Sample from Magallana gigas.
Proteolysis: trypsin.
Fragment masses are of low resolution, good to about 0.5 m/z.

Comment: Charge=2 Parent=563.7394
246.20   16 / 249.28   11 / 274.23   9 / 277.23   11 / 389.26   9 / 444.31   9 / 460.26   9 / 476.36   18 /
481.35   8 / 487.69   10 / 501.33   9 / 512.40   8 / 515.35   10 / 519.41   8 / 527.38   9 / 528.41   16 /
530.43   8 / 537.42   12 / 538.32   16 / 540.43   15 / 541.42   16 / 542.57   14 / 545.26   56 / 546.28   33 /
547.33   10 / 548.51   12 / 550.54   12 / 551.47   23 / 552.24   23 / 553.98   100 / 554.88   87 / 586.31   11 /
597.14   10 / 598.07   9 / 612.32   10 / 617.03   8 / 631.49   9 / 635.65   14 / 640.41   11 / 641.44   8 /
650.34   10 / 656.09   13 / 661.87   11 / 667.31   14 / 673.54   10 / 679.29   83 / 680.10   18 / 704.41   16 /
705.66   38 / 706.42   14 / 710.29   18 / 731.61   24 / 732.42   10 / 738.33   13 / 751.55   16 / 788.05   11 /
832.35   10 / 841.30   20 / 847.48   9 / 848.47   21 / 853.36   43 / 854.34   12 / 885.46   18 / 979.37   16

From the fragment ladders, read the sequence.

For the precursor at m/z 563.7394 in charge state 2+, the neutral mass is 1125.464 Da.

Start at 19.018 (water plus a proton) and follow the y series from the C-terminus:
y(n) 538.32: +519.30 = an unresolved gap
y(n) 667.31: +128.99 = E
y(n) 738.33: +71.02 = A
y(n) 853.36: +115.03 = D
From the last y ion to the whole peptide (MH+): 273.11 = a gap, perhaps C(+57.02) + L/I, or S + W

b-ion ladder, read starting at the N-terminus, from a single proton (1.007):
b2 274.23: +273.22 = a gap, perhaps C(+57.02) + L/I, or S + W
b3 389.26: +115.03 = D
b4 460.26: +71.00 = A
b6 704.41: +244.15 = a gap, perhaps D + E, or F + P, or L/I + M, or M(+15.99) + P
b7 832.35: +127.94 = K/Q
b8 979.37: +147.02 = F
Subtracting water and the last b ion from MH+: 129.09 = E

Given the precursor mass, the b ion at 704.41 and the y ion at 538.32 break bonds that are 115.25 apart: D

Reading, N- to C-terminus: [gap 273.22]DAED(K/Q)FE (unresolved stretches are given as masses).

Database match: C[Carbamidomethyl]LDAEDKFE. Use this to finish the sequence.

273.22 = C[Carbamidomethyl]L (calculated 273.115)
The whole peptide comes to 1125.465 Da, against 1125.464 measured.

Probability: 99%
Peak labels: 246.20: a2; 274.23: b2; 389.26: b3; 460.26: b4; 538.32: y4; 667.31: y5; 704.41: b6; 738.33: y6; 832.35: b7; 853.36: y7; 854.34: y7 13C; 979.37: b8